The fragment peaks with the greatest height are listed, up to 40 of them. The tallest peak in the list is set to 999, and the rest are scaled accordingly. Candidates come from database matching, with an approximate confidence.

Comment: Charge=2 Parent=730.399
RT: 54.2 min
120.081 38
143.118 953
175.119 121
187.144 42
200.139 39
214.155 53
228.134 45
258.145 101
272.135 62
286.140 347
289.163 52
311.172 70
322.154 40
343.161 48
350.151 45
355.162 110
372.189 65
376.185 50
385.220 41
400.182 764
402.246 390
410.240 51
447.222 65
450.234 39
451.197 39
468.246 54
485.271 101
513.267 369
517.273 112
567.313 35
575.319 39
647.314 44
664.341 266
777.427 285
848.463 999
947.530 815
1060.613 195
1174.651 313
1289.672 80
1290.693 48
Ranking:
1. [Carbamidomethyl]-LDNLVAIFDINR [75%]
2. anything else [25%]
Neutral mass: 1458.783 Da
Fragment annotation:
120.081 38 (immonium F)
143.118 953 (a1+)
175.119 121 (y1+)
187.144 42 (unknown)
200.139 39 (internal NL-CO)
214.155 53 (unknown)
228.134 45 (internal NL)
258.145 101 (a2+)
272.135 62 (y2-NH3+)
286.140 347 (b2+)
289.163 52 (y2+)
311.172 70 (unknown)
322.154 40 (unknown)
343.161 48 (internal DNL)
350.151 45 (unknown)
355.162 110 (unknown)
372.189 65 (a3+)
376.185 50 (internal IFD)
385.220 41 (y3-NH3+)
400.182 764 (b3+)
402.246 390 (y3+)
410.240 51 (unknown)
447.222 65 (internal AIFD)
450.234 39 (unknown)
451.197 39 (unknown)
468.246 54 (unknown)
485.271 101 (a4+)
513.267 369 (b4+)
517.273 112 (y4+)
567.313 35 (unknown)
575.319 39 (unknown)
647.314 44 (y5-NH3+)
664.341 266 (y5+)
777.427 285 (y6+)
848.463 999 (y7+)
947.530 815 (y8+)
1060.613 195 (y9+)
1174.651 313 (y10+)
1289.672 80 (unknown)
1290.693 48 (unknown)

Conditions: Source organism: Mus musculus. Protease used: trypsin. Run on Q Exactive HF.